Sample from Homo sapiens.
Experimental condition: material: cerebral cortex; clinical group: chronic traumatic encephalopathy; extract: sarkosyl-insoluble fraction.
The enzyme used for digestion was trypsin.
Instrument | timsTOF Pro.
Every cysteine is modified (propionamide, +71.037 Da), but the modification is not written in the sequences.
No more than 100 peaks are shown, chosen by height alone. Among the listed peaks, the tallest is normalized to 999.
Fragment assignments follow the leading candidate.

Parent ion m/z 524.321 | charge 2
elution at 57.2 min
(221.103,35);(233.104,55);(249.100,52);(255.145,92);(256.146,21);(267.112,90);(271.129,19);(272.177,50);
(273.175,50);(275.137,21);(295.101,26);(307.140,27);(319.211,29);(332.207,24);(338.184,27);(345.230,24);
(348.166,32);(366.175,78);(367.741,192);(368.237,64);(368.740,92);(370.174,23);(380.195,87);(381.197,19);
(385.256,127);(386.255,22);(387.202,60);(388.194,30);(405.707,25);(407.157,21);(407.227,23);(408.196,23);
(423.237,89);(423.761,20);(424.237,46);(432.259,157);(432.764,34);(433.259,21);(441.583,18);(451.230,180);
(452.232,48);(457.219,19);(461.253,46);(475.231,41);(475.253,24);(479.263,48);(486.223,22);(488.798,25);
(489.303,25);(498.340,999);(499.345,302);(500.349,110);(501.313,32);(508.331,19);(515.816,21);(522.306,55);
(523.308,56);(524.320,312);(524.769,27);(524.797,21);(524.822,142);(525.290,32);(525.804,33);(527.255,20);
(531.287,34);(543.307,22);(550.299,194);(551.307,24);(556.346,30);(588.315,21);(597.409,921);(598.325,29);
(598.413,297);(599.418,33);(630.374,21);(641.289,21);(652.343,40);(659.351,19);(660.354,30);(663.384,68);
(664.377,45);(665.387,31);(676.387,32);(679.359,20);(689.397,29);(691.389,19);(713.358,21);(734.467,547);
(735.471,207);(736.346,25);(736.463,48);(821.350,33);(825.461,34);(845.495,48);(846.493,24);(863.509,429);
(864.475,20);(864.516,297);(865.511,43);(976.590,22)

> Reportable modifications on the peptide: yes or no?
Negative.

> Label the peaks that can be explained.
{"249.10": "EH-H2O internal", "255.15": "y2-NH3", "256.15": "y2-NH3 M+1", "267.11": "EH internal", "348.17": "EHV-H2O internal", "366.18": "EHV internal", "367.74": "y6++", "380.20": "IEH internal", "381.20": "IEH internal M+1", "385.26": "y3", "423.24": "a4", "424.24": "a4 M+1", "432.26": "y7++", "432.76": "y7++ M+1", "451.23": "b4", "452.23": "b4 M+1", "479.26": "IEHV internal", "488.80": "y8++", "489.30": "y8++ M+1", "498.34": "y4", "499.35": "y4 M+1", "500.35": "y4 M+2", "522.31": "a5", "524.32": "p++", "524.82": "p++ M+1", "550.30": "b5", "551.31": "b5 M+1", "597.41": "y5", "598.41": "y5 M+1", "599.42": "y5 M+2", "663.38": "b6", "734.47": "y6", "735.47": "y6 M+1", "845.50": "y7-H2O", "846.49": "y7-H2O M+1", "863.51": "y7", "864.52": "y7 M+1", "976.59": "y8"}

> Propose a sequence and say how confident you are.
1. AIEHVIIPR - 99%

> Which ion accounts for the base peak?
The peak at m/z 498.340 is the ion y4, which here means the last 4 residues (IIPR), charge 1+.

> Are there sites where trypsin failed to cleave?
Count: 0.

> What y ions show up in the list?
y3, y4, y5, y6, y7 and y8.